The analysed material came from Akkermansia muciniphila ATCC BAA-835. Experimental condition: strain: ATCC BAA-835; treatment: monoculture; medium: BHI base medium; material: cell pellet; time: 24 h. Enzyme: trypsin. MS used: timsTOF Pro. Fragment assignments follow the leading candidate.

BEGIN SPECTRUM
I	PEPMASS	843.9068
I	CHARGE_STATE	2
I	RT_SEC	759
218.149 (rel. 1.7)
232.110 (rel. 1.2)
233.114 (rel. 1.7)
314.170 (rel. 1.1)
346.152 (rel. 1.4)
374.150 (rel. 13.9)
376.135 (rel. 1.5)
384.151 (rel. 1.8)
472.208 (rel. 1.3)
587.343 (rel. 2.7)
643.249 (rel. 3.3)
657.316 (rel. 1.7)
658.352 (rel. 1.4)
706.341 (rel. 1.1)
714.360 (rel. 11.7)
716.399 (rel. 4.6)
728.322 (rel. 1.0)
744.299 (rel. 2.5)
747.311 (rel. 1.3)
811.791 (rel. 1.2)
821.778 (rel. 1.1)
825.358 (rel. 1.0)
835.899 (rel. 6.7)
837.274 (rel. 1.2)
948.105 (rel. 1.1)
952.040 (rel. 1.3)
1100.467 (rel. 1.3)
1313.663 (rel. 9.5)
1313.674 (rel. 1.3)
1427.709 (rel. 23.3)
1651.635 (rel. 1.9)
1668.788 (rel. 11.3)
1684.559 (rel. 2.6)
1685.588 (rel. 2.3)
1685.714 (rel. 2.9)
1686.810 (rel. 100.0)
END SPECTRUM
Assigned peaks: 218.149 is y2 +AK, 587.343 is y6, 716.399 is y7 +E, 1313.674 is y13, 1427.709 is y14 +N, 714.360 is y14^2, 374.150 is b3 +C[Carbamidomethyl]VN, 643.249 is b6 +PGD, 744.299 is b7 +T, 1100.467 is b10 +VQE, 825.358 is b8-H2O, 232.110 is a2, 346.152 is a3, 1686.810 is parent, 384.151 is internal NPGD
Peptide: C[Carbamidomethyl]VNPGDTVQEGQALAK
Match probability: 90%
Modified residues: carbamidomethylation on C1 | Chemical formula: C69H115N21O26S | Calculated mass: 1685.8043 Da | Precursor error: -3.1 ppm | From protein: Biotin/lipoyl attachment domain-containing protein (Amuc_0203, B2UM98) | Position in protein: 116-131 | Observed mass: 1685.799 Da